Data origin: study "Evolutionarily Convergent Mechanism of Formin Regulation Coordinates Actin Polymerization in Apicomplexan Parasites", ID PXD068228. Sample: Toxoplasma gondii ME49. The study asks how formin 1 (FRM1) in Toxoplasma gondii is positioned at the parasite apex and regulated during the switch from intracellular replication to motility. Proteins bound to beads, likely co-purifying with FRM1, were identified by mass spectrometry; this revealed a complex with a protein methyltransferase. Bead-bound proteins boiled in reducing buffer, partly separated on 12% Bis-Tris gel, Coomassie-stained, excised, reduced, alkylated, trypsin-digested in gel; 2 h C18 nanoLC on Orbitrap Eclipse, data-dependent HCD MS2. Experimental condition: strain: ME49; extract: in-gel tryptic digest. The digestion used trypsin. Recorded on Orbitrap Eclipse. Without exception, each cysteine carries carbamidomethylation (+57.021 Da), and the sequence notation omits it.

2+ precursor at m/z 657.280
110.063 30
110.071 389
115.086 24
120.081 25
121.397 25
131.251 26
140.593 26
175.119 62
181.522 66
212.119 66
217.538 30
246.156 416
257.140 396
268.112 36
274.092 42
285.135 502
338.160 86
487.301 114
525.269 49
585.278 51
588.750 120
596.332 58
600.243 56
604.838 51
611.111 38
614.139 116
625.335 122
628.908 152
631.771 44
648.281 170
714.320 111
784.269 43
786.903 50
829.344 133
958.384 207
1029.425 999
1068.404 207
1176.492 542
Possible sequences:
1) HFAEDESHDAR | 0.99
Molecular formula: C54H76N18O21
Explained intensity: 79%
Bonds covered: 8 of 10
Organism: Toxoplasma gondii
Order not fixed by the main ion series: S7-D9
Annotation:
175.119	y1
246.156	y2
585.278	y5
714.320	y6
829.344	y7
958.384	y8
1029.425	y9
1176.492	y10
588.750	y10^2
285.135	b2
600.243	b5
1068.404	b9
338.160	b3-H2O
257.140	a2
648.281	parent-H2O^2
110.071	immonium H
120.081	immonium F